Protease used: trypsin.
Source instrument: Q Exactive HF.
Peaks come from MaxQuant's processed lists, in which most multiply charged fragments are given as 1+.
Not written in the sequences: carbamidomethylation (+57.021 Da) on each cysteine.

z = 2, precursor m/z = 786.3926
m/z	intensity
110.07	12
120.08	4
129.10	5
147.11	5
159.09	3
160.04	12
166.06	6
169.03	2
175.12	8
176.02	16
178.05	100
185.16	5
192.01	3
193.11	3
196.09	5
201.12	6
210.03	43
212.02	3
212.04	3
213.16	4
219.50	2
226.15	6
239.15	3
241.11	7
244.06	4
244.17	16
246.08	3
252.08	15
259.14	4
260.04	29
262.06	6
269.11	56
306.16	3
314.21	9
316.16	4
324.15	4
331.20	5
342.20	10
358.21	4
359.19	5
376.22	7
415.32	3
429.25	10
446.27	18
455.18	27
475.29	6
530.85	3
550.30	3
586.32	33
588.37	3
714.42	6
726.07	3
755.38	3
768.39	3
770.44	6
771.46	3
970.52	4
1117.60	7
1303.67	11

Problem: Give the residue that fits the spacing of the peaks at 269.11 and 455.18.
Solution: The interval measures 186.07 and matches tryptophan (W), residue mass 186.08.

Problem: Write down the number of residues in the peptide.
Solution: Peptide length = 13 residues.

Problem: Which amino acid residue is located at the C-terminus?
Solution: Lysine, K.

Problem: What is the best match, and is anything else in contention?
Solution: MHWFQQKPGTSPK
How sure: 99%

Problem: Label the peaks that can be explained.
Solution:
110.07  immonium H
120.08  immonium F
129.10  y1-H2O
147.11  y1
159.09  immonium W
226.15  y2-H2O
241.11  a2
244.17  y2
269.11  b2
331.20  y3
455.18  b3
550.30  y10-H2O 2+
586.32  y6
714.42  y7
970.52  y9
1117.60  y10
1303.67  y11